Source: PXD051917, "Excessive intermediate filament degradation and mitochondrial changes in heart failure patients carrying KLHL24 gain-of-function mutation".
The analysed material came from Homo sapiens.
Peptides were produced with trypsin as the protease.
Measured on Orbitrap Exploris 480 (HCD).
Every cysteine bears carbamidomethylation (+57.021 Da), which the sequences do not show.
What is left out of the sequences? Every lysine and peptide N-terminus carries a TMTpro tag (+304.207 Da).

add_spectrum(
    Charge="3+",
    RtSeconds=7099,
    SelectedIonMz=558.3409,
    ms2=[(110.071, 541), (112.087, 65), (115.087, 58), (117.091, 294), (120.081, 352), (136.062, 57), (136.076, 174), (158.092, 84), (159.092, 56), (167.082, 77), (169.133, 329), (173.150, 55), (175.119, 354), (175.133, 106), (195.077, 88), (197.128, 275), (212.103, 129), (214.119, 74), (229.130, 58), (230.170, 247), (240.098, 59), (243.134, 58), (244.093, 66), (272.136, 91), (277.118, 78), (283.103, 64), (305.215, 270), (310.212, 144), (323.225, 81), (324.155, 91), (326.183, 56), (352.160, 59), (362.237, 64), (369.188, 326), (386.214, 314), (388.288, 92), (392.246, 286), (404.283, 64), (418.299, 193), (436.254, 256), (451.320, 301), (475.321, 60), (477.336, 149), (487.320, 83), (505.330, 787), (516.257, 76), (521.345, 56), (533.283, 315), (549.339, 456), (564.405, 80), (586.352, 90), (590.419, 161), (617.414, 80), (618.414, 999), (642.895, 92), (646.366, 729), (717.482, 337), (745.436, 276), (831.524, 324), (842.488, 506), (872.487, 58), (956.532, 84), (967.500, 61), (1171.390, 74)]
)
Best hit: SLLVNPVLFPNR
P(correct): 99%
Modifications: only the fixed ones
Calculated monoisotopic mass: 1671.9997 Da
Organism: Homo sapiens
Peak labels: 618.41: b3+; 505.33: b2+; 646.37: y5+; 842.49: y7+; 175.12: y1+; 120.08: immonium F; 717.48: b4+; 169.13: internal-PV-CO; 369.19: y3-NH3+; 831.52: b5+; 533.28: y4+; 386.21: y3+; 392.25: b1+; 745.44: y6+; 197.13: internal-PV; 305.22: intact tag; 590.42: a3+; 477.34: a2+; 310.21: internal-PVL; 212.10: internal-NP; 272.14: y2-NH3+; 158.09: y1-NH3+; 956.53: y8+; 487.32: b2-H2O+; 516.26: y4-NH3+; 214.12: internal-VN; 112.09: immonium R-NH3